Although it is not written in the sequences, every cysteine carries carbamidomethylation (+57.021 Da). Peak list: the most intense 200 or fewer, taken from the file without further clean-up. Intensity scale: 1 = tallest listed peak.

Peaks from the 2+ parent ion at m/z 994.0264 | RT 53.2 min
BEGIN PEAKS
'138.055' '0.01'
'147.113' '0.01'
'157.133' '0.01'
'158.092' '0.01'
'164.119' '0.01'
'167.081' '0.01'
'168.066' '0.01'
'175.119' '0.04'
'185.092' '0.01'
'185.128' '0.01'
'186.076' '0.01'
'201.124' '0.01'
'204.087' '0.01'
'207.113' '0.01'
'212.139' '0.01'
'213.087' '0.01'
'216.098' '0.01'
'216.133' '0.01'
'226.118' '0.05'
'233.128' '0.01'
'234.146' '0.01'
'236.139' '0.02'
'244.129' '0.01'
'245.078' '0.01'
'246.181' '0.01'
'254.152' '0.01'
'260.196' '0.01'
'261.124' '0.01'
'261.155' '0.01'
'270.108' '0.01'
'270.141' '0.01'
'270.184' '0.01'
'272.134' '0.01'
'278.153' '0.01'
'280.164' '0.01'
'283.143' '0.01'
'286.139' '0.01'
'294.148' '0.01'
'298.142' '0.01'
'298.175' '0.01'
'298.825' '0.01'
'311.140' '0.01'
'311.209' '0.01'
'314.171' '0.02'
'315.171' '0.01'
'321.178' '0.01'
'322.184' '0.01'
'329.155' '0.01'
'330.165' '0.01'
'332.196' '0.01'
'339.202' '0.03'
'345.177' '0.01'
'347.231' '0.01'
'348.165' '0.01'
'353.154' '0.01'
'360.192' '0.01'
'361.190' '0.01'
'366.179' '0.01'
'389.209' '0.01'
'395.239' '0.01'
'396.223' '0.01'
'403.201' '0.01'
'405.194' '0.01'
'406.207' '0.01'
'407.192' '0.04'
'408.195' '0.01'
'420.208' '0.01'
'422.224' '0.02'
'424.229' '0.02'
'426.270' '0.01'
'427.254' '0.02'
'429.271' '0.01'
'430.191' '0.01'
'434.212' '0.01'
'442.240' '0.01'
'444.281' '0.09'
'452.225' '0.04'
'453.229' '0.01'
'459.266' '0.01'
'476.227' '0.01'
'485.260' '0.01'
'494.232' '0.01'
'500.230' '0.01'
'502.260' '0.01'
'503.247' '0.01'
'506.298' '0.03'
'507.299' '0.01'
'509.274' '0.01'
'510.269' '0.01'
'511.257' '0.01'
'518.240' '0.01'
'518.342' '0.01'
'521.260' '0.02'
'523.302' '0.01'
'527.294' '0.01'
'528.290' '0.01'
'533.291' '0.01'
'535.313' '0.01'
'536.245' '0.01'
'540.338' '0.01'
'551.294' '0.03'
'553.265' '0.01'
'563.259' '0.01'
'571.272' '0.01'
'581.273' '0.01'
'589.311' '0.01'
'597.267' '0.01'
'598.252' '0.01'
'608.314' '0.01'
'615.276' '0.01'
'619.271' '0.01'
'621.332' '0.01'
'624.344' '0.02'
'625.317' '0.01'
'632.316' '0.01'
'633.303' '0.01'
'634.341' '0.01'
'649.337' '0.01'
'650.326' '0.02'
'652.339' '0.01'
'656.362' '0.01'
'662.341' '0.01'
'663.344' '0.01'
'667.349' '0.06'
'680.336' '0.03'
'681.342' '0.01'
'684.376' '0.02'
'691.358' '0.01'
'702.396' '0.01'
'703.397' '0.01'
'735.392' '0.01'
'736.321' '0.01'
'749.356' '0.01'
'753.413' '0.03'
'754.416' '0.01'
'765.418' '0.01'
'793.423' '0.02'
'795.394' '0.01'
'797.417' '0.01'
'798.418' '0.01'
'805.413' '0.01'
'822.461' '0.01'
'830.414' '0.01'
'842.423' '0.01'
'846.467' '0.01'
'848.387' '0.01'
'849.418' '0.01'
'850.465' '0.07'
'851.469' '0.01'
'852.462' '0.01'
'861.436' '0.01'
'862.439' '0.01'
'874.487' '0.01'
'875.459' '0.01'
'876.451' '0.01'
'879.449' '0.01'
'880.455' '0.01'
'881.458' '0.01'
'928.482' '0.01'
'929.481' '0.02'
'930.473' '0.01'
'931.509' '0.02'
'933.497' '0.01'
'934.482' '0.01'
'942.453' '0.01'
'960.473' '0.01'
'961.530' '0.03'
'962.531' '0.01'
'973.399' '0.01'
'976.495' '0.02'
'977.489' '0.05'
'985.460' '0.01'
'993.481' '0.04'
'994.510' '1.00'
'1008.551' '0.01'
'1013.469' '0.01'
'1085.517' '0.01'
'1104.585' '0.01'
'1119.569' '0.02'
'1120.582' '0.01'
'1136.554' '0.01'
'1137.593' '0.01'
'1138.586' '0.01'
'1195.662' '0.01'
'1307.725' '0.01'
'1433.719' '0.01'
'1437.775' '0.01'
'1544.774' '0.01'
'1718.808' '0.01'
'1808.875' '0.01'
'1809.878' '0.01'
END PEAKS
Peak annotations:
444.28,y4
850.47,y8
226.12,b3-H2O
407.19,internal-PPPD
452.23,b5
680.34,b7
753.41,y7
551.29,b6
1119.57,b11-H2O
793.42,b8
424.23,a5
427.25,y4-NH3
1137.59,b11
523.30,a6
147.11,y1
1120.58,b11-H2O+i
589.31,y11-NH3²⁺
426.27,y4-H2O
260.20,y2
1008.55,b10
656.36,y6
216.13,a3
1307.73,y12
280.16,internal-PSI-H2O
408.20,internal-PPPD+i
434.21,b5-H2O
652.34,a7
851.47,y8+i
353.15,internal-SGAH
298.18,internal-PSI
347.23,y3
348.17,internal-HVE-H2O
244.13,b3
345.18,internal-SKE
453.23,b5+i
216.10,internal-SGA
681.34,b7+i
366.18,internal-HVE
330.17,internal-EIS
754.42,y7+i
First choice: VSGAHVEISKEPPPDPSIK (confidence 0.99)
PTMs: none; Molecular formula: C88H143N23O29; Calculated mass: 1986.0422 Da; Intensity explained: 23%; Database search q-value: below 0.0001; Precursor neutral mass: 1986.038 Da; Order not shown by the fragments: V1-G3, A4-H5, S9-K10, P14-D15

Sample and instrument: Sample from Schistosoma mansoni. Conditions of this sample: material: male posterior third (back end); time: adult, 45 days after mouse infection; sex: male. The proteins underwent trypsin digestion.